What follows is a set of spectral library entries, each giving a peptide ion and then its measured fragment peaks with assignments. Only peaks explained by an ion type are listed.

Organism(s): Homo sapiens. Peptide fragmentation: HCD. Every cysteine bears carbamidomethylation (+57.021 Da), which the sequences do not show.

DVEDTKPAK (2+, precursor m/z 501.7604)
129.103 197 y1-H2O
130.087 19 y1-NH3
147.113 88 y1
169.097 40 int(PA)
187.108 999 a2
215.103 169 b2
218.151 19 y2
230.152 29 int(TK)
272.675 22 y5++
297.193 42 y3-H2O
315.203 313 y3
385.705 92 y7-H2O++
443.294 26 y4
544.346 172 y5
641.367 32 y6-H2O
659.375 154 y6
770.409 42 y7-H2O
788.416 270 y7
Assignment confidence: 0.99

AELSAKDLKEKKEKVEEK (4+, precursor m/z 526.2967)
102.055 215 E immonium
129.102 999 y1-H2O
130.086 94 y1-NH3
147.112 149 y1
173.091 477 a2
201.086 409 b2
258.144 132 y2-H2O
276.155 119 y2
445.249 41 y7++
463.276 214 y11+++
504.271 94 y4
515.280 38 int(EKKE)
597.006 215 y15+++
634.696 255 y16+++
637.869 63 y10++
694.407 44 y11++
715.358 88 b7
751.920 87 y12++
761.397 78 y6
851.484 46 y14++
895.006 38 y15++
Assignment confidence: 0.99